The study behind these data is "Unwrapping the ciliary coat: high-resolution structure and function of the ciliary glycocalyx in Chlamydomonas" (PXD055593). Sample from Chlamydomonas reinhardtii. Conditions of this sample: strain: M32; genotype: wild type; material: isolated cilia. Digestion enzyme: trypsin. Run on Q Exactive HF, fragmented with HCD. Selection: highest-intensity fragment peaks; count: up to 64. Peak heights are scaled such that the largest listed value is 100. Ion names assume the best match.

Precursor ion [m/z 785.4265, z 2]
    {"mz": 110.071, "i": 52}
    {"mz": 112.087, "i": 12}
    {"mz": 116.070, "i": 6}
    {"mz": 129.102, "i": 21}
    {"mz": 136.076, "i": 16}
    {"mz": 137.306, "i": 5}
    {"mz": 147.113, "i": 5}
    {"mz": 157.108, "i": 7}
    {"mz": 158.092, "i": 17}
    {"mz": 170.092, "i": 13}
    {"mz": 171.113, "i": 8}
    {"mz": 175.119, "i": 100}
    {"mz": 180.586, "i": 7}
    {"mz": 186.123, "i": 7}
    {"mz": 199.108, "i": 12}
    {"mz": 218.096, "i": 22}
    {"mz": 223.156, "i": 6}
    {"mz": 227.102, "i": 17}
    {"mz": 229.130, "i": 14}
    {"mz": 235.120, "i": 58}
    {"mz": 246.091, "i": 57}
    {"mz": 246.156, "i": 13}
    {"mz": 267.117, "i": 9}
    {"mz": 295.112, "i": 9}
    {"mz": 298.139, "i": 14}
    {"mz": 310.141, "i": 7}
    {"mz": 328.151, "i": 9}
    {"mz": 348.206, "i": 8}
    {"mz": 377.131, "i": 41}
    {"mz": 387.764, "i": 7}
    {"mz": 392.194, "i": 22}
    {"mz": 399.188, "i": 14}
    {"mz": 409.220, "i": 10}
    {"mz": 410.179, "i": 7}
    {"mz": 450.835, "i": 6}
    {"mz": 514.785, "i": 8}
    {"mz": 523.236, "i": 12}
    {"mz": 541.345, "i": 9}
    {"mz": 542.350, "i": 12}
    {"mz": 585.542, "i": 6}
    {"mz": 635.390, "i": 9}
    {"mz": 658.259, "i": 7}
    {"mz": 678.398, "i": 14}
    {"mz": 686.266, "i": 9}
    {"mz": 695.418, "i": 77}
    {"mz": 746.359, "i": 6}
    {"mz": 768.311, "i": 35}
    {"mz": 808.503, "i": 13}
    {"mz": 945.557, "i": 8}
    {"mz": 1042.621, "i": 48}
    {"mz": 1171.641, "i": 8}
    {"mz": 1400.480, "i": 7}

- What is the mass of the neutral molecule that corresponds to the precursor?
  The neutral mass is 1568.838 Da, from (m/z − 1.00728) × 2.

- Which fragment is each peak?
  175.119 = y1; 695.418 = y7; 235.120 = internal PH; 110.071 = imm(H); 1042.621 = y10; 158.092 = y1-17; 227.102 = internal PE; 678.398 = y7-17; 229.130 = y2-17; 399.188 = b4; 298.139 = internal PEA; 808.503 = y8; 246.156 = y2; 112.087 = imm(R-17); 199.108 = b2; 328.151 = b3; 945.557 = y9; 171.113 = a2; 310.141 = b3-18; 157.108 = y1-18

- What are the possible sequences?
  TPEAEPHLPPALAAR - 99%

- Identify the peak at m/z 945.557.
  m/z: 945.557 | Ion: y9 | Description: the last 9 residues (HLPPALAAR), charge 1+

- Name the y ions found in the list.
  y1, y2, y7, y8, y9 and y10.